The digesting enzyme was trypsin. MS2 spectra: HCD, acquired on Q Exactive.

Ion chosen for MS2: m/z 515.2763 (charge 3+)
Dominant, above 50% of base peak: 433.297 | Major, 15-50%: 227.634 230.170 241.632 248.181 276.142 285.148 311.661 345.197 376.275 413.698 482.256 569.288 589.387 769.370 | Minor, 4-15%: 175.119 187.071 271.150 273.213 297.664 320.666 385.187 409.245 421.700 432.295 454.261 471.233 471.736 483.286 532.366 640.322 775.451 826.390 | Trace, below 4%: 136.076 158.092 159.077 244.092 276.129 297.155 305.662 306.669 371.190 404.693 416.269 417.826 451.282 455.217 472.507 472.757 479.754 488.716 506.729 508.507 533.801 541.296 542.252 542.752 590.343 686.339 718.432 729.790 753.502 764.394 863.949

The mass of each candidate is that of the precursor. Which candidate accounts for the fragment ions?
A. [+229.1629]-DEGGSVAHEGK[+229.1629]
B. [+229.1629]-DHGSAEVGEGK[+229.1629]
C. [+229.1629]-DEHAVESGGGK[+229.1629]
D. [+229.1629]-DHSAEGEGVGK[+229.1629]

The answer is D.

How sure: 99%
Peak annotations: int SA (159.077), int EG (187.071), whole tag (230.170), b2^2 (241.632), int GEG (244.092), b3-H2O^2 (276.142), b3^2 (285.148), b4-H2O^2 (311.661), b4^2 (320.666), b1 (345.197), y1 (376.275), b5^2 (385.187), b6-H2O^2 (404.693), b6^2 (413.698), y2-NH3 (416.269), y2 (433.297), a2 (454.261), y8-NH3^2 (479.754), b2 (482.256), b8^2 (506.729), y3 (532.366), a3 (541.296), b3 (569.288), y4 (589.387), b4 (640.322), y5 (718.432), b5 (769.370), y6 (775.451), b6 (826.390)